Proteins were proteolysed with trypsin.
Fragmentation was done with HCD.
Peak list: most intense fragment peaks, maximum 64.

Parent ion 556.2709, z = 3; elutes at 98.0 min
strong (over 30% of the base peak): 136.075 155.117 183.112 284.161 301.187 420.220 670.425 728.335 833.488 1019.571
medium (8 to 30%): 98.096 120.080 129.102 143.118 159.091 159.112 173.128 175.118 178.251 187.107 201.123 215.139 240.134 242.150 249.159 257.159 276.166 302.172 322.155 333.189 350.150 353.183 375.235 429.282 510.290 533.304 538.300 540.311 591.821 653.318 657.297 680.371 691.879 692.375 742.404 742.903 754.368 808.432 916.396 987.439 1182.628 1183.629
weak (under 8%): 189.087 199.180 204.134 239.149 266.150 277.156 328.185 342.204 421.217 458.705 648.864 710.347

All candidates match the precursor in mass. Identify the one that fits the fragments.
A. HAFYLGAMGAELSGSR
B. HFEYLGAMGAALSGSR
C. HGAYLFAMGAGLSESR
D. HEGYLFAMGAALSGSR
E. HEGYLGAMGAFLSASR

Answer: E

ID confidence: confident
Interpreted peaks:
175.118 → y1+
333.189 → y3+
420.220 → y4+
533.304 → y5+
680.371 → y6+
808.432 → y8+
657.297 → b6+
728.335 → b7+
916.396 → b9+
458.705 → b9++
987.439 → b10+
242.150 → LGA internal
120.080 → immonium F
136.075 → immonium Y